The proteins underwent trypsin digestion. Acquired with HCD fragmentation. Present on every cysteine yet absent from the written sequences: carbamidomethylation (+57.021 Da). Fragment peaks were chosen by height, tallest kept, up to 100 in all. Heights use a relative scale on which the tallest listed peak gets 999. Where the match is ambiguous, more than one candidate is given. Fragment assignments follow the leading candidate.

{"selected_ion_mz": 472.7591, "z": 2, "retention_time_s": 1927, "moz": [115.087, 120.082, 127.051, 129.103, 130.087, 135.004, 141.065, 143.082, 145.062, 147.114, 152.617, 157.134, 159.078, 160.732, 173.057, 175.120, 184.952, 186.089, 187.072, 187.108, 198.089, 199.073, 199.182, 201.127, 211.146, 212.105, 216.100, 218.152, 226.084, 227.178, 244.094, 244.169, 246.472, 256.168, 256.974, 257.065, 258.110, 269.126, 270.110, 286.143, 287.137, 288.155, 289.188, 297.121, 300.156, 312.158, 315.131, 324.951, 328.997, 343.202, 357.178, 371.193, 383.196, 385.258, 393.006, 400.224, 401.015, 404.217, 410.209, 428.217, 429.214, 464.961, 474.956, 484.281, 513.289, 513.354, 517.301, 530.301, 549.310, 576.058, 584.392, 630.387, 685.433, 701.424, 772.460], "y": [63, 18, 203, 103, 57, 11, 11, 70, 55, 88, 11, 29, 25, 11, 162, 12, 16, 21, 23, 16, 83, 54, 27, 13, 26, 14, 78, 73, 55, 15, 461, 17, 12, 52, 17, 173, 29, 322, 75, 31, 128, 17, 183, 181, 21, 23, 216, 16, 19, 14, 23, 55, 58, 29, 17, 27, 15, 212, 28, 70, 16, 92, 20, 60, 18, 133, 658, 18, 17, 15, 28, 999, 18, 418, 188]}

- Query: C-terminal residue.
  Lysine, symbol K.

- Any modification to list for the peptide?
  The answer is no.

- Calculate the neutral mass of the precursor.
  943.504 Da, found by subtracting 1.00728 from the m/z and multiplying the difference by 2.

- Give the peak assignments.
  y1 = 147.11, y2 = 218.15, y3 = 289.19, y4 = 404.22, y5 = 517.30, y6 = 630.39, y7 = 701.42, y8 = 772.46, b2 = 173.06, b3 = 244.09, b4 = 315.13, b5 = 428.22, y1-H2O = 129.10, y1-NH3 = 130.09, y2-NH3 = 201.13, b3-H2O = 226.08, b4-H2O = 297.12, b5-H2O = 410.21, a2 = 145.06, a3 = 216.10, a4 = 287.14, a5 = 400.22, internal-AA-CO = 115.09, internal-AA = 143.08, internal-DA-CO = 159.08, internal-DA = 187.07, internal-LL-CO = 199.18, internal-LL = 227.18, internal-AAL = 256.17, internal-DAA = 258.11, internal-LDA = 300.16, internal-DAAL = 371.19

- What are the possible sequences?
  1. GDAALLDAAK (firm, 99%)

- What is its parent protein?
  Poly [ADP-ribose] polymerase tankyrase-1 (TNKS, O95271), residues 803 to 812 (not unique: other genes encoding it, 1).

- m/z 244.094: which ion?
  m/z 244.094 is labelled b3, which refers to the first 3 residues (GDA), charge 1+.

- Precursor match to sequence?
  The error is +6.5 ppm relative to the theoretical m/z of 472.7560.

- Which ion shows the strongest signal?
  m/z: 630.387 | Ion: y6 | Description: the last 6 residues (LLDAAK), charge 1+